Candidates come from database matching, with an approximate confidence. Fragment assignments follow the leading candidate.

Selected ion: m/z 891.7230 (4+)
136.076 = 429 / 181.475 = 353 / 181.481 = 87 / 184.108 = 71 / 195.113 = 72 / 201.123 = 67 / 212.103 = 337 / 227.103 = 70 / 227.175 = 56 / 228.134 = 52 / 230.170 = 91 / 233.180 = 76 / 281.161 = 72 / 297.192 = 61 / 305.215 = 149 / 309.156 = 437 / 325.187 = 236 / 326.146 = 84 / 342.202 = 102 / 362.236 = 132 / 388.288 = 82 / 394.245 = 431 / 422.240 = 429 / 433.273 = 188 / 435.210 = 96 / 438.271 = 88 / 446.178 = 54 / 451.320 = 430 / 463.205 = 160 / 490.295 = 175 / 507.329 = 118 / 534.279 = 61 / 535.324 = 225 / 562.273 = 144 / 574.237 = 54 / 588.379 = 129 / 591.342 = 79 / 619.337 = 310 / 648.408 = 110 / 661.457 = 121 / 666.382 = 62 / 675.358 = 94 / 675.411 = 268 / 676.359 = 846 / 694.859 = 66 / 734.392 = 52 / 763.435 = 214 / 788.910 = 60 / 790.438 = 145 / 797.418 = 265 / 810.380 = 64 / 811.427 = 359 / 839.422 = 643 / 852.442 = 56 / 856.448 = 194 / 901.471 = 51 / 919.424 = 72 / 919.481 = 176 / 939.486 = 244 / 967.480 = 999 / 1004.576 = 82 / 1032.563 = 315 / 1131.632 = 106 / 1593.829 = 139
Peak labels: y1 +K[TMTpro] = 451.320 | y2 +H = 588.379 | y3 +S = 675.411 | y4 +D = 790.438 | y5 +E = 919.481 | y6 +I = 1032.563 | y7 +V = 1131.632 | y12 = 1593.829 | y12++ = 797.418 | b1 +[TMTpro]-G = 362.236 | b2 +A = 433.273 | b3 +G = 490.295 | b4 +E = 619.337 | b5 +G = 676.359 | b6 +Y = 839.422 | b7 +Q = 967.480 | y5-H2O = 901.471 | y12-NH3++ = 788.910 | y13-H2O++ = 852.442 | a4 = 591.342 | a6 = 811.427 | a7 = 939.486 | int. PN-CO = 184.108 | int. PP = 195.113 | int. PN = 212.103 | int. II = 227.175 | int. NI = 228.134 | int. PPN = 309.156 | int. PNI = 325.187 | int. PGGN = 326.146 | int. ILD = 342.202 | int. PPNI = 422.240 | int. PNII = 438.271 | int. PGGNH = 463.205 | int. PPNII = 535.324 | int. PGGNHV = 562.273 | int. PPNIIL = 648.408 | int. PNIILD = 666.382 | imm. Y = 136.076 | tag ion = 305.215
Putative IDs:
1. [TMTpro]-GAGEGYQPPNIILDIQPGGNHVIEDSHK[TMTpro] (prob. 99%)
Matched intensity: 77%; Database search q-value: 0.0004; Protein's organism: Mus musculus

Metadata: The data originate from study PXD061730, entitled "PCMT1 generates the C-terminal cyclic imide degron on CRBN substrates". The study covers Homo sapiens and Mus musculus. Sample details: run type: fraction series; material: hippocampus; tmt channels: wild type and Crbn knockout mice (4 each); fraction: 7. enzyme=trypsin. Acquisition: HCD on Orbitrap Eclipse.